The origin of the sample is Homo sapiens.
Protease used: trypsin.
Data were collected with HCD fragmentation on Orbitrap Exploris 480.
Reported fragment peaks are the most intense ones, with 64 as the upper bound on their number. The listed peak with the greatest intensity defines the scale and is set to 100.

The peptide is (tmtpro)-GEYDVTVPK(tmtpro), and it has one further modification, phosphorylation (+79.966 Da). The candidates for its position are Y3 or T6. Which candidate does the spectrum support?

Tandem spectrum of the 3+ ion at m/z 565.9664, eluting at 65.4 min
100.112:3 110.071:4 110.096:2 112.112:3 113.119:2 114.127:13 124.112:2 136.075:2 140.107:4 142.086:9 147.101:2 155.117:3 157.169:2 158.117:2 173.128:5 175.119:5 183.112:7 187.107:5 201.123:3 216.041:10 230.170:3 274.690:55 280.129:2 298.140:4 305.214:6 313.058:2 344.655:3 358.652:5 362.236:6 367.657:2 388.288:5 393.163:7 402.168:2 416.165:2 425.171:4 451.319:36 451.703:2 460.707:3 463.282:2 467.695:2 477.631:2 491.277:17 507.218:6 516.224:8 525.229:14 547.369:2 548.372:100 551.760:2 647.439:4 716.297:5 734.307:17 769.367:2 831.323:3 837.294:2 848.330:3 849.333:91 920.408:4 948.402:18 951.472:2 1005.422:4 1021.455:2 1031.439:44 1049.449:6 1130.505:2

The site that agrees with b_3+ at 734.307, b_4+ at 849.333 and b_5+ at 948.402 is Y3 and not T6. The modification is on Y3: (tmtpro)-GEY(ph)DVTVPK(tmtpro).

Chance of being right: 99%
Peaks accounted for: 451.319 y_1+ +K(tmtpro), 548.372 y_2+ +P, 274.690 y_2++, 647.439 y_3+ +V, 362.236 b_1+ +(tmtpro)-G, 491.277 b_2+ +E, 734.307 b_3+ +Y(ph), 849.333 b_4+ +D, 948.402 b_5+ +V, 1049.449 b_6+ +T, 716.297 b_3-H2O+, 831.323 b_4-H2O+, 1031.439 b_6-H2O+, 1130.505 b_7-H2O+, 463.282 a_2+, 920.408 a_5+, 1021.455 a_6+, 173.128 internal VT-CO, 183.112 internal VT-H2O, 201.123 internal VT, 136.075 imm(Y), 216.041 imm(Y(ph)), 305.214 whole tag